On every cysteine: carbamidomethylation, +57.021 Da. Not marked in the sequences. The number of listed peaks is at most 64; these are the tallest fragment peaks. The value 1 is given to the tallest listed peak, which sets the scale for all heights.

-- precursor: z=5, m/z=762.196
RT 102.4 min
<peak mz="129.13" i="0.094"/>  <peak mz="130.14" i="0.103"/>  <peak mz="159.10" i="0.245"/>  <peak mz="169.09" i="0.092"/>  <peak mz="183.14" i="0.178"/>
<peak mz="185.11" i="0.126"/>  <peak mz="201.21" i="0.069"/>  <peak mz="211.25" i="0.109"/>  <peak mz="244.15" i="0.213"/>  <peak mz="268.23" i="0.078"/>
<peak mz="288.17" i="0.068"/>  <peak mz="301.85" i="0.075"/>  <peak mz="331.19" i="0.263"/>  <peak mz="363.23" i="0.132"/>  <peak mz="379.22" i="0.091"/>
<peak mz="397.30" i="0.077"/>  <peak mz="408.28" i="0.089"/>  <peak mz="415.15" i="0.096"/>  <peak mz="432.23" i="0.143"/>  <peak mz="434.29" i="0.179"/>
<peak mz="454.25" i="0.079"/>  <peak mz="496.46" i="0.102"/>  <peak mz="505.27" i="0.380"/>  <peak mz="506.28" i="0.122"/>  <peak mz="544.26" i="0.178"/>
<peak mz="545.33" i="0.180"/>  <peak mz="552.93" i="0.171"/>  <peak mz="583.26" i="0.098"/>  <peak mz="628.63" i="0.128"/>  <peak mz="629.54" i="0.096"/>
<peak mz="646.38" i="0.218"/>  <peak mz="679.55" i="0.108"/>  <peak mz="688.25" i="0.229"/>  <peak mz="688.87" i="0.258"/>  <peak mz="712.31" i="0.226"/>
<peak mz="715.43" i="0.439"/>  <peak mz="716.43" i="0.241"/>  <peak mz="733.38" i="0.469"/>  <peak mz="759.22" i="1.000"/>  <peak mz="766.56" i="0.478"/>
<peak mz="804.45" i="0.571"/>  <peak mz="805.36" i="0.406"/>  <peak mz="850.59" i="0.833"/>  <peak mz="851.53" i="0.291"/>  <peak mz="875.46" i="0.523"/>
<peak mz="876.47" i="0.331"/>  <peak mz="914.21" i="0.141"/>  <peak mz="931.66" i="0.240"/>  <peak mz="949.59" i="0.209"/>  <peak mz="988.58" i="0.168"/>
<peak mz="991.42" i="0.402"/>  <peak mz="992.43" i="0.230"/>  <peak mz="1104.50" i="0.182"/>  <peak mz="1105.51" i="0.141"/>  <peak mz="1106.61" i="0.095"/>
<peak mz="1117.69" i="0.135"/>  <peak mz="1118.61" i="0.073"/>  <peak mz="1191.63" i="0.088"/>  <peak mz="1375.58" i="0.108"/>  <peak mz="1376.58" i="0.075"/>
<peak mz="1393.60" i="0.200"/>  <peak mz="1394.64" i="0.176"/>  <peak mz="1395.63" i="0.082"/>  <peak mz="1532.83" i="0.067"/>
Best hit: KGEDLDFWLSTTPPPAAAPIPAPSTEELAASTITSPK
Certainty: 0.99
Mods: none
Molecular formula: C172H268N40O57
Protein: AP-3 complex subunit delta-1 (Ap3d1, O54774)
Measured neutral mass: 3805.944 Da
Stretches of unproven order: K1-W8, P13-A17, P19-I20, P21-A22, P23-E26, P36-K37
Assigned peaks: y1-H2O 129.13 | y1-NH3 130.14 | Imm-W 159.10 | b2-NH3 169.09 | y2 244.15 | y3 331.19 | y4-NH3 415.15 | y4 432.23 | b8^2+ 496.46 | y5 545.33 | b9^2+ 552.93 | y6 646.38 | y7-H2O 715.43 | y7-H2O 13C 716.43 | y7 733.38 | y15^2+ 766.56 | y8 804.45 | y17^2+ 850.59 | y9 875.46 | y9 13C 876.47 | b17^2+ 914.21 | b18^2+ 949.59 | y10 988.58 | b8 991.42 | b8 13C 992.43 | b9 1104.50 | b9 13C 1105.51 | y11 1117.69 | y11 13C 1118.61 | b10 1191.63 | b12-H2O 1375.58 | b12 1393.60 | b12 13C 1394.64

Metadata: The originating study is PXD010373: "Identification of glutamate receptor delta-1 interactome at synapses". The biological material was derived from Mus musculus. Sample conditions: strain: Swiss; material: brain synaptic membrane fraction; time: postnatal day 15; extract: immunoprecipitation, on-bead tryptic digest. Cleaved with trypsin. Instrument = Orbitrap Fusion Lumos; fragmentation = HCD. MS2 resolution: low (0.5 m/z tolerance).